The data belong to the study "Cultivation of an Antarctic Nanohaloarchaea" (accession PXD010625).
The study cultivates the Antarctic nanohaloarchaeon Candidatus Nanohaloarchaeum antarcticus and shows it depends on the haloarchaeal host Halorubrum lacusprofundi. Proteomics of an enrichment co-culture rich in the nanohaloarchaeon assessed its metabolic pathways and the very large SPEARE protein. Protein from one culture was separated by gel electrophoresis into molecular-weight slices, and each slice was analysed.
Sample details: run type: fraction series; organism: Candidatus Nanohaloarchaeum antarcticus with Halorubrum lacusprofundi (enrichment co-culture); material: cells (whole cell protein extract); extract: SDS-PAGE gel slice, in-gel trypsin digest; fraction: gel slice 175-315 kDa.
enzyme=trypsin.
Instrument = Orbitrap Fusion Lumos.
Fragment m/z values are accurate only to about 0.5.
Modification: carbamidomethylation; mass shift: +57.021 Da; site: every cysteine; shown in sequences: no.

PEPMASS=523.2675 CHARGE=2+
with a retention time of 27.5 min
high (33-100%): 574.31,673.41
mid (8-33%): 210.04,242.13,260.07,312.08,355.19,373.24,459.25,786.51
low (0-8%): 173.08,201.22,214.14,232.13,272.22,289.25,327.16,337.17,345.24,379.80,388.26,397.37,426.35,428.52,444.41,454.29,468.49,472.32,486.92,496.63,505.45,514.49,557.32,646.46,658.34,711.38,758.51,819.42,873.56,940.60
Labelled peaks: 173.08 b2, 232.13 a3, 242.13 b3-18, 260.07 b3, 272.22 y2-17, 289.25 y2, 345.24 a4, 355.19 b4-18, 373.24 b4, 388.26 y3, 454.29 b5-18, 459.25 y4, 472.32 b5, 514.49 parent-18^2, 557.32 y5-17, 574.31 y5, 658.34 b7, 673.41 y6, 786.51 y7, 873.56 y8
Proposed peptide: DGSLVDAVNR [99%]
Mods: none
Formula: C42H72N14O17
Share of listed intensity explained: 82%
Bonds covered: 7 of 9
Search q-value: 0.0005
Neutral mass: 1044.520 Da
Order not fixed by the main ion series: D1-G2, N9-R10